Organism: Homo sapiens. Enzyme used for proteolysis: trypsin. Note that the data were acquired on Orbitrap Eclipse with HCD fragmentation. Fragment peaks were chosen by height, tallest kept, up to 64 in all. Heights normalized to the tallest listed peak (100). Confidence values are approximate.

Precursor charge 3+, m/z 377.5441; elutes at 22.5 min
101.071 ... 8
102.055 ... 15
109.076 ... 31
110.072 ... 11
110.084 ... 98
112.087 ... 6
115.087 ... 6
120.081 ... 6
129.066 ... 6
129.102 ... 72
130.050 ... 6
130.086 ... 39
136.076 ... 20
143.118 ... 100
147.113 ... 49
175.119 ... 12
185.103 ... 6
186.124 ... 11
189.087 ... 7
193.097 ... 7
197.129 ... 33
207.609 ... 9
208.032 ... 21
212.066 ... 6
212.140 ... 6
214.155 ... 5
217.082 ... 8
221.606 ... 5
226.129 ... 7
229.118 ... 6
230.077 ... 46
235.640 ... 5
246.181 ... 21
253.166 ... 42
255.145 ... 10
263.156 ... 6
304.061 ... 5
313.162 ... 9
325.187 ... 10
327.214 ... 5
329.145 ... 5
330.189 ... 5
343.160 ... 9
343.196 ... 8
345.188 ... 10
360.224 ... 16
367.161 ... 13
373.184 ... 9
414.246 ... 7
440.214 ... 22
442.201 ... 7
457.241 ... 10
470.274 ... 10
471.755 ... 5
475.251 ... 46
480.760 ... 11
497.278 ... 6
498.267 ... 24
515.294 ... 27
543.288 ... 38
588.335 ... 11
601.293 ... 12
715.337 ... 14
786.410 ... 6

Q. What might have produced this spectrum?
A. {"[Carbamidomethyl]-LRSEIDNVK": 0.90}

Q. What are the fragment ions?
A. 147.113 [y1] | 246.181 [y2] | 360.224 [y3] | 475.251 [y4] | 588.335 [y5] | 480.760 [y8++] | 327.214 [b2] | 414.246 [b3] | 543.288 [b4] | 129.102 [y1-H2O] | 130.086 [y1-NH3] | 343.196 [y3-NH3] | 457.241 [y4-H2O] | 471.755 [y8-H2O++] | 143.118 [a1] | 515.294 [a4] | 329.145 [int. DNV] | 343.160 [int. IDN] | 373.184 [int. RSE] | 102.055 [immonium E] | 112.087 [immonium R-NH3]

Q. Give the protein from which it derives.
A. Keratin, type II cytoskeletal 1 (KRT1, P04264), residues 408 to 416.

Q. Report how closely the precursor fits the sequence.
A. m/z (calc) = 377.5437; error = +1.2 ppm.